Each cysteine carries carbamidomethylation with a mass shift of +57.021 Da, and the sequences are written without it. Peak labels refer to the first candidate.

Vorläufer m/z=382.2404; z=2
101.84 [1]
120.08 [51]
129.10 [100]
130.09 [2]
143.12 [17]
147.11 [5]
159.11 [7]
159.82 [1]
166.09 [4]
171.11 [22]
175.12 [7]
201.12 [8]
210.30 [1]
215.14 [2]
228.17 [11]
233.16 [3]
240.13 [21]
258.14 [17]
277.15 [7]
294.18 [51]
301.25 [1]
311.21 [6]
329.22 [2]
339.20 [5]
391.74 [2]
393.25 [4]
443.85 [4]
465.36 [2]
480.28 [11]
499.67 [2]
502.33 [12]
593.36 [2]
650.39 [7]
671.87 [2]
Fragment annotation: 120.08 = imm F, 294.18 = y2, 171.11 = b2, 240.13 = int GLS-H2O, 143.12 = a2, 258.14 = int GLS, 228.17 = int VK, 480.28 = y4, 201.12 = int LS, 650.39 = y6, 277.15 = y2-NH3, 393.25 = y3, 166.09 = y1, 593.36 = y5
Assignment: LGLSVKF
Estimated probability: 99%
Modified residues: none; Elemental formula: C37H62N8O9; Calculated mass: 762.4640 Da; Precursor error: +3.0 ppm; Cleavages seen: 6 of 6; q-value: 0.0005; From protein: DUF2715 domain-containing protein (FUT82_09755, A0A0B7GY70); Residues: 240-246; Observed mass: 762.466 Da; Order not shown by the fragments: none

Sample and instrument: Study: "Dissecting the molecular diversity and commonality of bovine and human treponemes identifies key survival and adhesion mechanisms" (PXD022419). Cleavage enzyme: trypsin. Tandem mass spectra were obtained on Q Exactive.